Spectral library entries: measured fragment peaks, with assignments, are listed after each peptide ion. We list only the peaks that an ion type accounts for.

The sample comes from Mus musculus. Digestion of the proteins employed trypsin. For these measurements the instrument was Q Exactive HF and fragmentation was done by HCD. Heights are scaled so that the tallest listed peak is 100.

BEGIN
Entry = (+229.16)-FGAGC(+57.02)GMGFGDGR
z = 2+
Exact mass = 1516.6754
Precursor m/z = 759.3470
[120.081,14.5] (imm F)
[158.092,18.9] (y1-NH3)
[175.119,6.8] (y1)
[215.114,12.9] (y2-NH3)
[230.170,70.7] (tag ion)
[232.141,100.0] (y2)
[349.244,5.6] (a1)
[377.239,4.7] (b1)
[434.260,5.5] (b2)
[694.354,5.4] (a5)
[722.348,3.2] (b5)
[779.369,16.8] (b6)
[1124.429,4.1] (y12-NH3)
[1141.450,3.6] (y12)
END
ID confidence: confident, 99%

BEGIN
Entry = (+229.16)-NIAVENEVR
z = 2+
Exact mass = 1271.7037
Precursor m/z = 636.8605
[158.092,30.9] (y1-NH3)
[175.119,92.3] (y1)
[201.123,7.2] (internal-VE-CO)
[216.098,4.4] (internal-EN-CO)
[226.082,12.0] (internal-EN-H2O)
[229.118,5.3] (internal-VE)
[230.170,100.0] (tag ion)
[244.093,19.8] (internal-EN)
[257.161,14.6] (y2-NH3)
[274.187,77.5] (y2)
[316.218,19.4] (a1)
[343.161,7.1] (internal-VEN)
[344.213,64.1] (b1)
[355.125,5.7] (internal-ENE-H2O)
[373.135,5.7] (internal-ENE)
[429.302,23.7] (a2)
[457.297,45.2] (b2)
[472.205,4.6] (internal-VENE)
[500.247,5.1] (y4-NH3)
[517.272,30.7] (y4)
[528.335,68.5] (b3)
[627.403,39.3] (b4)
[756.447,35.0] (b5)
[816.420,21.7] (y7)
[870.489,6.6] (b6)
[929.504,5.5] (y8)
[971.532,4.3] (a7)
[999.530,7.8] (b7)
END
ID confidence: confident, 99%

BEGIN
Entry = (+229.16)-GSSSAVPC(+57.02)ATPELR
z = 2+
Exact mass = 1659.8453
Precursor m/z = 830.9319
[158.092,14.8] (y1-NH3)
[175.119,49.4] (y1)
[199.108,8.8] (internal-TP)
[227.103,27.3] (internal-PE)
[230.096,11.1] (internal-PC(+57.02)-CO)
[230.170,43.8] (tag ion)
[258.091,25.6] (internal-PC(+57.02))
[259.197,8.5] (a1)
[271.177,19.4] (y2-NH3)
[287.191,13.3] (b1)
[288.203,67.9] (y2)
[329.127,28.7] (internal-PC(+57.02)A)
[340.186,10.0] (internal-PEL)
[346.228,10.1] (a2)
[374.223,16.9] (b2)
[430.176,20.7] (internal-PC(+57.02)AT)
[433.261,7.9] (a3)
[461.256,12.5] (b3)
[497.272,27.1] (y4-NH3)
[514.298,23.8] (y4)
[520.294,14.2] (a4)
[530.277,8.8] (b4-H2O)
[548.288,41.8] (b4)
[591.330,39.4] (a5)
[597.334,2.9] (y5-H2O)
[601.314,8.1] (b5-H2O)
[619.325,100.0] (b5)
[656.270,5.7] (internal-PC(+57.02)ATPE)
[686.383,6.0] (y6)
[690.399,23.5] (a6)
[718.394,84.8] (b6)
[926.441,8.2] (y8-NH3)
[943.467,39.9] (y8)
[975.477,7.2] (b8)
[1042.532,8.9] (y9)
[1046.512,8.2] (b9)
[1113.571,3.5] (y10)
[1147.562,5.9] (b10)
[1200.601,7.2] (y11)
[1374.664,3.3] (y13)
END
ID confidence: confident, 99%